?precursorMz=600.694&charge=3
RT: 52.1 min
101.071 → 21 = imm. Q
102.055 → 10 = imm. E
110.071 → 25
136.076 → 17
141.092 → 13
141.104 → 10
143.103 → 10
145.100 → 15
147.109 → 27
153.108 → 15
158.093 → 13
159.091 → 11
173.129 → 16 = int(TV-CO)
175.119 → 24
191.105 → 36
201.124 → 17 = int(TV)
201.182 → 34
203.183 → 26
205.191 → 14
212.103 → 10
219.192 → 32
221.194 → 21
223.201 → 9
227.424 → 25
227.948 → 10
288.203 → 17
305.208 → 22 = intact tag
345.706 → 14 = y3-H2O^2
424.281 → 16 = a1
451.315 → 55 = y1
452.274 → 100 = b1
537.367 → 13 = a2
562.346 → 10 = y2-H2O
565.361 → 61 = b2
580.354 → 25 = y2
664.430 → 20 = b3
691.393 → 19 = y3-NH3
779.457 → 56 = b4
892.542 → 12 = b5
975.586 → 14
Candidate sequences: {"[iTRAQ8plex]-FIVDLTVQEK[iTRAQ8plex]": 0.99}
Modified residues: an iTRAQ 8-plex tag on the N-terminus and an iTRAQ 8-plex tag on K10
Molecular formula: C69[13C]14H138N18[15N]2O23
Calculated mass: 1799.0654 Da
Intensity explained: 53%
Bond coverage: 7 of 9

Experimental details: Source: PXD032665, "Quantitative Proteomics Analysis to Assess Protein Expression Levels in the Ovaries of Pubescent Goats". Taxonomy: Capra hircus. Sample details: strain: Anhui white goat; material: ovary; itraq mix: prepubertal and pubertal ovaries. For digestion, trypsin was used. What were the spectra measured on? Q Exactive HF.